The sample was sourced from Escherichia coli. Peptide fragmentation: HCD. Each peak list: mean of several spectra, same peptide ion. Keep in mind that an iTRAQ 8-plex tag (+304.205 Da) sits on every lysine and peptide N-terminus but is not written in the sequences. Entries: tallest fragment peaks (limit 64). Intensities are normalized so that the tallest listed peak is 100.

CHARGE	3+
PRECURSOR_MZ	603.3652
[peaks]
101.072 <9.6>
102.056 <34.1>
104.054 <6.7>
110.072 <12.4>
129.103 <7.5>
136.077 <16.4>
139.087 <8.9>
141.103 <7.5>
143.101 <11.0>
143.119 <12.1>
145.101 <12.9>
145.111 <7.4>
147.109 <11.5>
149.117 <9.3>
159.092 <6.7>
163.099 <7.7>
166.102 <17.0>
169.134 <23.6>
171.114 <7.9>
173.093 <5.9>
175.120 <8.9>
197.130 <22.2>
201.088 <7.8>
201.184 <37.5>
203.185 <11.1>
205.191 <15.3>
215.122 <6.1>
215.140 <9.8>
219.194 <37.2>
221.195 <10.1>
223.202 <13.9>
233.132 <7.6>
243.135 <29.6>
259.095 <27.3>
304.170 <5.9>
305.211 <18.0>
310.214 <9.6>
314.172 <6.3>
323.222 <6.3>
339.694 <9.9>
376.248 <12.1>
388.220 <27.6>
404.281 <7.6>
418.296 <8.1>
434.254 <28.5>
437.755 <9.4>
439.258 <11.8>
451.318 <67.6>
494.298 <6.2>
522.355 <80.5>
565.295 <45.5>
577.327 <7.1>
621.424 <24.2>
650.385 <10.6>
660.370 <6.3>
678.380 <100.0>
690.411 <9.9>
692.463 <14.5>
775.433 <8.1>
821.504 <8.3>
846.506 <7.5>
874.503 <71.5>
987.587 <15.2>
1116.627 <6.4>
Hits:
1. EMLPVLEAVAK (99%)
Modified residues: only the fixed ones | Monoisotopic mass: 1807.0739 Da | Taxon: Escherichia coli | Residues the ladder does not order: none
Peaks accounted for: 102.056 = imm(E), 104.054 = imm(M), 143.119 = int. AV-CO, 169.134 = int. PV-CO, 171.114 = int. AV, 173.093 = int. EA-CO, 197.130 = int. PV, 201.088 = int. EA, 215.140 = int. LE-CO, 243.135 = int. LE, 305.211 = whole tag, 310.214 = int. LPV, 314.172 = int. LEA, 434.254 = b1, 439.258 = int. PVLE, 451.318 = y1, 522.355 = y2, 565.295 = b2, 621.424 = y3, 650.385 = a3, 660.370 = b3-H2O, 678.380 = b3, 692.463 = y4, 775.433 = b4, 821.504 = y5, 846.506 = a5, 874.503 = b5, 987.587 = b6, 1116.627 = b7